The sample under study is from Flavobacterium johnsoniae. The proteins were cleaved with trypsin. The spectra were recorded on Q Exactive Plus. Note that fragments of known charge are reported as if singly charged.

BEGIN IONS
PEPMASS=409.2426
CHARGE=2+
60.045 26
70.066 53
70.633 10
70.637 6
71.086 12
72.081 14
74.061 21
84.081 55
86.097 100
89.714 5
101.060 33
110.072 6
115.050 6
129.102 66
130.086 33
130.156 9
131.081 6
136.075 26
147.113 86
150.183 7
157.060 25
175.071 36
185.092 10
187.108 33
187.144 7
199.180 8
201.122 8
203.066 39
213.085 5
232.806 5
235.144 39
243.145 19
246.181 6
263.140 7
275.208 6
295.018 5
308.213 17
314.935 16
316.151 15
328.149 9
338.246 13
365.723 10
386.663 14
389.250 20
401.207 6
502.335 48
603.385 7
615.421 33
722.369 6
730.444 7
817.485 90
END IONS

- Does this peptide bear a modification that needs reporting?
  No, nothing to report.

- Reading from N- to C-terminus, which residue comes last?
  Lysine, written K.

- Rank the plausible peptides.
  {"SDLLNKK": "high"}

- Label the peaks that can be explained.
    86.097 immonium L/I
  147.113 y1
  129.102 y1-H2O
  84.081 immonium K-NH3
  502.335 y4
  203.066 b2
  175.071 a2
  130.086 y1-NH3
  615.421 y5
  60.045 a1
  389.250 y3
  243.145 internal NK
  308.213 y5 2+
  316.151 b3
  365.723 y6 2+
  730.444 y6
  275.208 y2

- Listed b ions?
  b2 and b3.

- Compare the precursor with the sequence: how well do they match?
  theoretical_mz=409.2425; error=+0.2 ppm.

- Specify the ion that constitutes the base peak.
  m/z 86.097 is immonium L/I: the immonium ion of leucine or isoleucine.